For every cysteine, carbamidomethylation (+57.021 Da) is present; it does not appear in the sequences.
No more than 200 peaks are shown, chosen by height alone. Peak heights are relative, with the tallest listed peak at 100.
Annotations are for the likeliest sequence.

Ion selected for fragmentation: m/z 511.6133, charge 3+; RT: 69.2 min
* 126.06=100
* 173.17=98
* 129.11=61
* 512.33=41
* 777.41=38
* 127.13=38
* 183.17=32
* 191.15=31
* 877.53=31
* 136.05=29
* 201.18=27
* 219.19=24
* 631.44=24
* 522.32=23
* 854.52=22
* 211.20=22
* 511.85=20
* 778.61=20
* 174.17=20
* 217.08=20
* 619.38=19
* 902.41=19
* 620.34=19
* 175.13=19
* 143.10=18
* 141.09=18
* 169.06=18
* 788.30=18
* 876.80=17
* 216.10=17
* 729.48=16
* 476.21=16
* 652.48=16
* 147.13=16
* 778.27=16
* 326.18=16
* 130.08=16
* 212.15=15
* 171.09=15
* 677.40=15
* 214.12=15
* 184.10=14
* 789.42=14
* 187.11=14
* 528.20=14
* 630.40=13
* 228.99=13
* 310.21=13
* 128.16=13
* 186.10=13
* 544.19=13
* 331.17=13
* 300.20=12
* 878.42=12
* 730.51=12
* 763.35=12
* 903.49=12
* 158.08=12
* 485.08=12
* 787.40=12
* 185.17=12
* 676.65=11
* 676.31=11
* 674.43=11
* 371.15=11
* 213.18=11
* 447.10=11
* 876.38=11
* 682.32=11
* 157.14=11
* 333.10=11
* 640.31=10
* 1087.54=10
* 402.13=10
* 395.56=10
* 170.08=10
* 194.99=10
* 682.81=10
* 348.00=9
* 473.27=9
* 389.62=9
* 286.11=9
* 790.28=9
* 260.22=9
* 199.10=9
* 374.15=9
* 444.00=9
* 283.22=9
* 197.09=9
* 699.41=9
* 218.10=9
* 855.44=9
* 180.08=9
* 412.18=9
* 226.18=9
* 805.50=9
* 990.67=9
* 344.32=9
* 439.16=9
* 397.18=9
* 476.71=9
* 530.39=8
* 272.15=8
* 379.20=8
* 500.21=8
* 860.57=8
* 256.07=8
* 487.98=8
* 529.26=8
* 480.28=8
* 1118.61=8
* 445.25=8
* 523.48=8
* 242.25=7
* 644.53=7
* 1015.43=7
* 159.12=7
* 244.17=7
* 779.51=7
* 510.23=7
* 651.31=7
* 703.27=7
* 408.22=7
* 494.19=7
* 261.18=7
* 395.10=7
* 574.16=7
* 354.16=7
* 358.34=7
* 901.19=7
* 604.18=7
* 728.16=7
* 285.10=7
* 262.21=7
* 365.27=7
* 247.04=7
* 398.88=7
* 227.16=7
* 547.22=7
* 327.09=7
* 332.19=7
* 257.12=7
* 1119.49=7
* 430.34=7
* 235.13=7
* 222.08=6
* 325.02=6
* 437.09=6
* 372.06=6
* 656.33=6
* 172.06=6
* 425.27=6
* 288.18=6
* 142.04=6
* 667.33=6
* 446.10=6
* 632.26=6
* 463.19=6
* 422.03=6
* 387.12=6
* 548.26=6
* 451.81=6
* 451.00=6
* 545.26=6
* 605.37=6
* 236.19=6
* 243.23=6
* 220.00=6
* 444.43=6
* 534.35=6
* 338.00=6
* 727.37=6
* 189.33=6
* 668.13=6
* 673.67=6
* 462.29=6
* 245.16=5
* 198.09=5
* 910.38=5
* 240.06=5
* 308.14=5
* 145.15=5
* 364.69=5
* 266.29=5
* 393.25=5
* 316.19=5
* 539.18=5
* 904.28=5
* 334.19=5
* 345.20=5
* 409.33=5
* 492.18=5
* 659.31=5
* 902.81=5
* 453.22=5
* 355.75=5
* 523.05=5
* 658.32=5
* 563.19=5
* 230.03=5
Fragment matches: 175.13 = y1 +R, 288.18 = y2 +I, 425.27 = y3 +H, 522.32 = y4 +P, 619.38 = y5 +P, 676.31 = y6 +G, 777.41 = y7 +T, 219.19 = b2 +FA, 333.10 = b3 +N, 157.14 = y1-H2O, 640.31 = b6-NH3, 191.15 = a2, 544.19 = b5 or y10^2, 778.27 = y7+i
Candidates:
* FANNPLVTGPPHIR, 90%
Monoisotopic mass: 1531.8259 Da
Matched intensity: 10%
Measured neutral mass: 1531.818 Da
Order taken from the database: F1-A2, N4-V7

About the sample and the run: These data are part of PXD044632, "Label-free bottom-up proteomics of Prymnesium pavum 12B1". Sample organism: Prymnesium parvum. Sample conditions: strain: 12B1; material: lyophilized cell pellet; extract: tryptic peptides (urea/SDS lysate). Peptides were generated by digestion with trypsin. Recorded with HCD fragmentation (instrument: Orbitrap Fusion). Fragments were measured at unit resolution, so match them within 0.5 m/z.